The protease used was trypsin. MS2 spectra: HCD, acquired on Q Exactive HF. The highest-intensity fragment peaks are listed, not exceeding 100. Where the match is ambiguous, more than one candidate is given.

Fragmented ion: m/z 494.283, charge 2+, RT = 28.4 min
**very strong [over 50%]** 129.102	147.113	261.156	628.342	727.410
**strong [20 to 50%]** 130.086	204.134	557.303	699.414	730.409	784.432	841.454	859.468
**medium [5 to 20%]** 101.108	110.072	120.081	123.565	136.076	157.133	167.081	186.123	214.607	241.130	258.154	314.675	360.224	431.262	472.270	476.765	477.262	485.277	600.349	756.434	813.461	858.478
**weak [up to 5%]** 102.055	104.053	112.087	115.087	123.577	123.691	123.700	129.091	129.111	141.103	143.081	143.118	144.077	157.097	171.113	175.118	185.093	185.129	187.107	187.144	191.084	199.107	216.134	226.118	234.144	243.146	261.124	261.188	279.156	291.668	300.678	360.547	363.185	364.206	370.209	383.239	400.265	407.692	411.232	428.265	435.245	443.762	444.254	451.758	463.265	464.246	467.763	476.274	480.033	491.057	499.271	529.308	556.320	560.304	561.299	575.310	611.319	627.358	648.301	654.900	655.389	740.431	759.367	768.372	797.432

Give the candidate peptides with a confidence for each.
TRGIEAVGGK (near certain, 99%)

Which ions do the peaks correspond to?
101.108 (imm. K); 102.055 (imm. E); 112.087 (imm. R-NH3); 129.102 (y1-H2O); 130.086 (y1-NH3); 143.118 (GI-CO internal); 147.113 (y1); 157.097 (VG internal); 171.113 (GI internal); 186.123 (y2-H2O); 187.107 (y2-NH3); 204.134 (y2); 216.134 (y5++); 241.130 (b2-NH3); 243.146 (y3-H2O); 258.154 (b2); 261.156 (y3); 279.156 (b5++); 314.675 (b6++); 360.224 (y4); 364.206 (b7++); 400.265 (a4); 411.232 (b4-NH3); 428.265 (b4); 431.262 (y5); 435.245 (y9-NH3++); 443.762 (y9++); 485.277 (p-H2O++); 529.308 (a5); 557.303 (b5); 560.304 (y6); 600.349 (a6); 611.319 (b6-NH3); 628.342 (b6); 699.414 (a7); 727.410 (b7); 730.409 (y8); 756.434 (a8); 784.432 (b8); 813.461 (a9); 841.454 (b9)

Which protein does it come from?
Cytochrome b-c1 complex subunit 2, mitochondrial (Uqcrc2, Q9DB77), residues 100 to 109.

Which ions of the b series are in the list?
b2, b4, b5, b6, b7, b8 and b9.

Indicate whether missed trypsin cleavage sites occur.
Total missed: 1 (after R2).

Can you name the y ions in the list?
y1, y2, y3, y4, y5, y6, y8 and y9.